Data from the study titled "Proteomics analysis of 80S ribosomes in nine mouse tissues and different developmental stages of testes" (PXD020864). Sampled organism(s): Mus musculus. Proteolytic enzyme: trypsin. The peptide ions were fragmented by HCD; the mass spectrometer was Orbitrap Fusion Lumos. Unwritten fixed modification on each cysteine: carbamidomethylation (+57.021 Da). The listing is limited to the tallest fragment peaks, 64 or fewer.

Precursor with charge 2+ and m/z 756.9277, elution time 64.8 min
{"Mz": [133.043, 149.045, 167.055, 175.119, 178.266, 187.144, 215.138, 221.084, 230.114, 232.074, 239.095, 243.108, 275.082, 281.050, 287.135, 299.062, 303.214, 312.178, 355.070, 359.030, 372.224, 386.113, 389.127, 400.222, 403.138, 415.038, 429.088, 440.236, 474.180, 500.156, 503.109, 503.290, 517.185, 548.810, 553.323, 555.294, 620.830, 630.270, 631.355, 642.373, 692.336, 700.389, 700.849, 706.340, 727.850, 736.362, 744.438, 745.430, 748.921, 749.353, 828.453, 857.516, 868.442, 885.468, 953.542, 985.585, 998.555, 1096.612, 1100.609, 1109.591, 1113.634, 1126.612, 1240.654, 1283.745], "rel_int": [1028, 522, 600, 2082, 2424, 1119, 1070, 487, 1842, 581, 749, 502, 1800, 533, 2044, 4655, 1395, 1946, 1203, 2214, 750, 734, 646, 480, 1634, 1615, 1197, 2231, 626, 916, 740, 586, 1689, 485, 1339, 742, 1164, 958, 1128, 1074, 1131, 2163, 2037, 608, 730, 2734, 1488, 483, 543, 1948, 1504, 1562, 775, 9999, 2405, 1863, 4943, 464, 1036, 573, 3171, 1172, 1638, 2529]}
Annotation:
y1 +R	175.119
y2 +K	303.214
y4 +AE	503.290
y5 +Q	631.355
y6 +L	744.438
y7 +L	857.516
y8 +Q	985.585
y9 +Q	1113.634
y11 +GI	1283.745
y11++	642.373
b2 +TQ	230.114
b3 +G	287.135
b4 +I	400.222
y9-NH3	1096.612
y9-NH3++	548.810
a4	372.224
Top candidate: TQGIQQLLQAEKR
Est. probability: 0.99
Mods: none; Formula: C64H113N21O21; Theoretical neutral mass: 1511.8420 Da; Bonds covered: 10 of 12; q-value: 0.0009; From protein: V-type proton ATPase subunit G 2 (Atp6v1g2, Q9WTT4); Protein positions: 5-17; Protein's organism: Mus musculus; Observed mass: 1511.841 Da; Cleavage: one end was not made by the enzyme